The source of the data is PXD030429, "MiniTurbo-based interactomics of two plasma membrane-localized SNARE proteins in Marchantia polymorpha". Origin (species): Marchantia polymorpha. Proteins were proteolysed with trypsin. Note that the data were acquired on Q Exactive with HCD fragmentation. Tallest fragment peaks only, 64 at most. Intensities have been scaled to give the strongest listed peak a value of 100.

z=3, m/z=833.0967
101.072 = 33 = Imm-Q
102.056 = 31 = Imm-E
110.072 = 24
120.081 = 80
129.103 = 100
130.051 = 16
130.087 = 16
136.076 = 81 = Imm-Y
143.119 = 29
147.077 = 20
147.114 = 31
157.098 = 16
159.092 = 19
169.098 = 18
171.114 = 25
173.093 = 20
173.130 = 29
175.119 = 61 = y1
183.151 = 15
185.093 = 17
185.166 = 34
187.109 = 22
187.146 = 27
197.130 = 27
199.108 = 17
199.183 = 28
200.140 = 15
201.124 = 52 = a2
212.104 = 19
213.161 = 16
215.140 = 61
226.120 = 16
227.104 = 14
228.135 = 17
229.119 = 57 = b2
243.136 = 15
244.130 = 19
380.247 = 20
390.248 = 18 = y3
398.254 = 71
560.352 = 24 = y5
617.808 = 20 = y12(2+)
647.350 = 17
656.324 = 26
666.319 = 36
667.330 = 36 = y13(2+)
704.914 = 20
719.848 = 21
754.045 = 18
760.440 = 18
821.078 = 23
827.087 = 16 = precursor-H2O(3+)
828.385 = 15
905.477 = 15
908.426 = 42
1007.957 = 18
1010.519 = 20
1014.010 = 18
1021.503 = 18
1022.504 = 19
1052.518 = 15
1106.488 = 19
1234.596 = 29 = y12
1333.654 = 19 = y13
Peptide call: VELTKDYTTIVGDGTTQDAVSKR
How sure: probable, 90%
Mods: none | Calculated monoisotopic mass: 2496.2708 Da | Explained intensity: 27% | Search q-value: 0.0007 | Protein: RuBisCO large subunit-binding protein subunit beta, chloroplastic (AXG93_3040s1370, A0A176VZV5) | Organism: Marchantia polymorpha | Precursor neutral mass: 2496.268 Da